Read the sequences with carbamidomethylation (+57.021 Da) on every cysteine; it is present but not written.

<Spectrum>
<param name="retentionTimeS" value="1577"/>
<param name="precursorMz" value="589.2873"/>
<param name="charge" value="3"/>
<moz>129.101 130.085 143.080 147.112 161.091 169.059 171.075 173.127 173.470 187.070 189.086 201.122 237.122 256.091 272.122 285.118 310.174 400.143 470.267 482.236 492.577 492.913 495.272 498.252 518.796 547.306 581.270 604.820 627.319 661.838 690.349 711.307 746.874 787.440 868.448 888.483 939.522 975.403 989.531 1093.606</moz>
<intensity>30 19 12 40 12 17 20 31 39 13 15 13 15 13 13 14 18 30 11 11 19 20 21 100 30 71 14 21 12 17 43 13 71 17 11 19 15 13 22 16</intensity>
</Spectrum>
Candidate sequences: {"EGSP(ox)GNDGPPGRP(ox)GAAGLK": "35%", "EGSP(ox)GNDGPP(ox)GRPGAAGLK": "35%"}
Assigned peaks under the best match: 147.112 y1; 939.522 y10; 470.267 y10++; 518.796 y11++; 1093.606 y12; 547.306 y12++; 604.820 y13++; 661.838 y14++; 690.349 y15++; 746.874 y16++; 498.252 y16+++; 187.070 b2; 129.101 y1-H2O; 130.085 y1-NH3; 169.059 b2-H2O; 256.091 b3-H2O; 143.080 internal AA; 171.075 internal P(ox)G; 285.118 internal P(ox)GN; 400.143 internal P(ox)GND

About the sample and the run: Organism(s): Labeo rohita. The sample: material: intestine tissue; treatment: vehicle (PBS injection); time: 48 hours post infection. The protein sample was treated with trypsin for digestion. The instrument in this experiment was Orbitrap Fusion; ions were fragmented by HCD.